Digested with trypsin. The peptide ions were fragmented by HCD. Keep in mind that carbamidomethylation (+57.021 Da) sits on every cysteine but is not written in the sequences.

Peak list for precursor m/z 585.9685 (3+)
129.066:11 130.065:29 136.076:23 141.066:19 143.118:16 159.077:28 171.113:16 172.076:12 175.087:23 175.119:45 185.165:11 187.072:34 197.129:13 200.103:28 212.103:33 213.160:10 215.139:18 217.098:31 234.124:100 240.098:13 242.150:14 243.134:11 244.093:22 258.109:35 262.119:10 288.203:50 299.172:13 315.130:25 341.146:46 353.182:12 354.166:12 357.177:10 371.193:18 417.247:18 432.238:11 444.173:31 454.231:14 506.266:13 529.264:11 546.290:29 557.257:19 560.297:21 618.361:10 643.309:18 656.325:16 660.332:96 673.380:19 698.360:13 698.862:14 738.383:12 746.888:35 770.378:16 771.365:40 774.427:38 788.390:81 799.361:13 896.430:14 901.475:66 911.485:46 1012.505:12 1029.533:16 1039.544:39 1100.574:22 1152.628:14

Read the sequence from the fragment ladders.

The precursor ion (m/z 585.9685, charge 3+) has a neutral mass of 1754.884 Da.

The y ions, taken from the C-terminus, build up from water plus a proton (19.018):
y1 175.119: +156.101 = R
y2 288.203: +113.084 = L/I
y3 417.247: +129.044 = E
y4 546.290: +129.043 = E
y5 660.332: +114.042 = N
y6 788.390: +128.058 = Q
y7 901.475: +113.085 = L/I
y8 1029.533: +128.058 = Q
y9 1100.574: +71.041 = A
The gap from the last y ion to the whole peptide (MH+) is 655.32, which corresponds to a gap (residues unknown)

b ladder, read from the N-terminal end, beginning with a proton (1.007):
b ion 187.072: +186.065 = possibly W, or A + D, or E + G
b ion 315.130: +128.058 = Q
b ion 444.173: +129.043 = E
b ion 557.257: +113.084 = L/I
b ion 656.325: +99.068 = V

Together the steps give [186.065]QELVAQLQNEELR, with each open stretch written as its mass. L = Leu or Ile.

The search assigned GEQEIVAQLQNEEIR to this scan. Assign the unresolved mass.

- GE: calculated 186.064, observed 186.065
Calculated mass 1754.880 Da; observed 1754.884 Da.

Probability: 99%
Interpreted peaks:
660.332,y5
788.390,y6
901.475,y7
288.203,y2
175.119,y1
771.365,y6-NH3
258.109,internal EQ
187.072,b2
444.173,b4
546.290,y4
200.103,internal AQ
159.077,a2
315.130,b3
244.093,internal NE
1100.574,y9
557.257,b5
643.309,y5-NH3
371.193,internal QEI
417.247,y3
215.139,internal EI-CO
656.325,b6
1029.533,y8
171.113,internal VA
143.118,internal VA-CO
770.378,y6-H2O
242.150,internal QL
299.172,internal VAQ
506.266,y8-H2O^2+
240.098,internal EQ-H2O
1012.505,y8-NH3
353.182,internal QEI-H2O
185.165,internal IV-CO
243.134,internal EI
529.264,y4-NH3
213.160,internal IV